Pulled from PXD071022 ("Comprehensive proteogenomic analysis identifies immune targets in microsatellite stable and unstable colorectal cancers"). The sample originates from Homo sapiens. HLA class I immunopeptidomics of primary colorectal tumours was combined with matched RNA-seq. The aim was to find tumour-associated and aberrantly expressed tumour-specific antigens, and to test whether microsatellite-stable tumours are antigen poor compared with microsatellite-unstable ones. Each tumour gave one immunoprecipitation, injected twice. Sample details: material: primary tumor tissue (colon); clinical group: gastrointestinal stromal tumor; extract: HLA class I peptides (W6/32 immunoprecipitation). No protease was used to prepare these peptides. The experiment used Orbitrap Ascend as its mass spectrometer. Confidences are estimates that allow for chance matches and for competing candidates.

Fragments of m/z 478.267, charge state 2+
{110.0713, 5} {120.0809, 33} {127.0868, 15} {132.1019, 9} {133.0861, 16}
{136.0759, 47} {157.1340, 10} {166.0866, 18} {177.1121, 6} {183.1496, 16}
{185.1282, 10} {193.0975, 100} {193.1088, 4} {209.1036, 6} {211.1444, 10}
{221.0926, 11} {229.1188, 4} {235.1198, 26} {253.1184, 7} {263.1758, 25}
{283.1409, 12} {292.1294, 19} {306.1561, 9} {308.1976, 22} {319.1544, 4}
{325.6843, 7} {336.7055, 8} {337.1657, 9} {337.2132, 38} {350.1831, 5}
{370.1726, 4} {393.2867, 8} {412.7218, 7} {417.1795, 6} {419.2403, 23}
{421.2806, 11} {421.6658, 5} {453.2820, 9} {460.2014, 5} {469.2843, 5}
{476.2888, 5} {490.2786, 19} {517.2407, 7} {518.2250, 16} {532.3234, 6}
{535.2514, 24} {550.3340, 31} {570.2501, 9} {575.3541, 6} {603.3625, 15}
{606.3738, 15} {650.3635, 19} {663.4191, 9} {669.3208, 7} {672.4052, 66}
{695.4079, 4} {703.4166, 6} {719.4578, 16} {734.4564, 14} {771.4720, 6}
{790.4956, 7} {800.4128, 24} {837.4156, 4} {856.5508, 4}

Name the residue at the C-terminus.
Phenylalanine [F].

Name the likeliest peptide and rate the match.
1. LPPIPANSF | 98%

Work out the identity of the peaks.
120.0809 is Imm-F | 166.0866 is y1+ | 183.1496 is a2+ | 211.1444 is b2+ | 253.1184 is y2+ | 308.1976 is b3+ | 393.2867 is a4+ | 421.2806 is b4+ | 517.2407 is y5-H2O+ | 518.2250 is y5-NH3+ | 535.2514 is y5+ | 703.4166 is b7+

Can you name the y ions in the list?
y1, y2 and y5.